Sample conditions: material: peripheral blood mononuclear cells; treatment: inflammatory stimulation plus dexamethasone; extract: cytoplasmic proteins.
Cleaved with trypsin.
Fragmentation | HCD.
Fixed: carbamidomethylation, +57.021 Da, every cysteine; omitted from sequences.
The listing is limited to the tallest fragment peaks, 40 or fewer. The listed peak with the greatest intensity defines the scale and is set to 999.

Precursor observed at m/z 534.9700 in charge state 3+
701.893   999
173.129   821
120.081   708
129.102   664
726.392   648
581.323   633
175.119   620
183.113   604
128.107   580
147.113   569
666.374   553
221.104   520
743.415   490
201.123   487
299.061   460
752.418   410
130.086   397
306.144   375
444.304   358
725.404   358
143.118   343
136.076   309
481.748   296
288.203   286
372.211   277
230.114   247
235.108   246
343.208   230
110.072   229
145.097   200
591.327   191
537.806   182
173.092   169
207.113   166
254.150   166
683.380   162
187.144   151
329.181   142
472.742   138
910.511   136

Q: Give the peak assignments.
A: y1 +R 175.119, y2 +L 288.203, y3 +R 444.304, y6 +PSD 743.415, y6++ 372.211, y9++ +FAI 537.806, y10++ +S 581.323, y12++ +GI 666.374, y13++ +A 701.893, y14++ +T 752.418, b2 +VT 201.123, b4 +AG 329.181, y6-H2O 725.404, y6-NH3 726.392, y8-NH3 910.511, b2-H2O 183.113, b3-H2O 254.150, a2 173.129, int TA-CO 145.097, int TA 173.092, int SF-CO 207.113, int TAG 230.114, int SF 235.108, int SFA 306.144, imm F 120.081

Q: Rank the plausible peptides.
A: VTAGISFAIPSDRLR [secure]

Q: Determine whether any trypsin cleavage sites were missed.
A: 1 missed, following R13.

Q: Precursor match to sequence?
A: Theoretical m/z = 534.9703, thus error = -0.5 ppm.

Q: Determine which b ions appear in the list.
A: b2 and b4.

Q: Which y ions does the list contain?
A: y1, y2, y3, y6, y9, y10, y12, y13 and y14.